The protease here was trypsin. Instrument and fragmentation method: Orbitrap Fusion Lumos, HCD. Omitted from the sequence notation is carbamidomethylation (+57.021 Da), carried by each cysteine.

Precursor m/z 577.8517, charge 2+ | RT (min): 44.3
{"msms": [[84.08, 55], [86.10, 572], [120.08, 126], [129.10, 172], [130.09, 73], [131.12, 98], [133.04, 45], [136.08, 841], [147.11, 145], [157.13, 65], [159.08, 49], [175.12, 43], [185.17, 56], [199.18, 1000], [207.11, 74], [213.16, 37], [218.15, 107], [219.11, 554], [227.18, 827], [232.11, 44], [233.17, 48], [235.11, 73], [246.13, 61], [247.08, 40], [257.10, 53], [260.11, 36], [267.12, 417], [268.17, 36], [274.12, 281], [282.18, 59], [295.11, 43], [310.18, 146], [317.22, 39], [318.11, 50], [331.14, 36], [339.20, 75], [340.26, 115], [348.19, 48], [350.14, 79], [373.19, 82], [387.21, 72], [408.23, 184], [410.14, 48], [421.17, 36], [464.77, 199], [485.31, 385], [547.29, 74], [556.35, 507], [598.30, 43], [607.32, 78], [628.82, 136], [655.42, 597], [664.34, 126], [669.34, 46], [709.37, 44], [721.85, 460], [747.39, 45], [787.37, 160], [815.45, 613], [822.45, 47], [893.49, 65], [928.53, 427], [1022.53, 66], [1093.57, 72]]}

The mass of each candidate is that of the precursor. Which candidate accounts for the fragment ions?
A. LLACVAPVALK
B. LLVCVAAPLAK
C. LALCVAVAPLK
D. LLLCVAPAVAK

(D)

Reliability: firm
Peak identities:
mz,ion
84.08,imm(K-NH3)
86.10,imm(L/I)
129.10,y1-H2O
130.09,y1-NH3
133.04,imm(C(cam))
147.11,y1
199.18,a2
218.15,y2
227.18,b2
232.11,internal CV-CO
246.13,internal LC-CO
260.11,internal CV
268.17,internal VAP
274.12,internal LC
317.22,y3
331.14,internal CVA
339.20,internal VAPA
340.26,b3
373.19,internal LCV
387.21,internal LLC
408.23,y8++
464.77,y9++
485.31,y5
556.35,y6
655.42,y7
815.45,y8
928.53,y9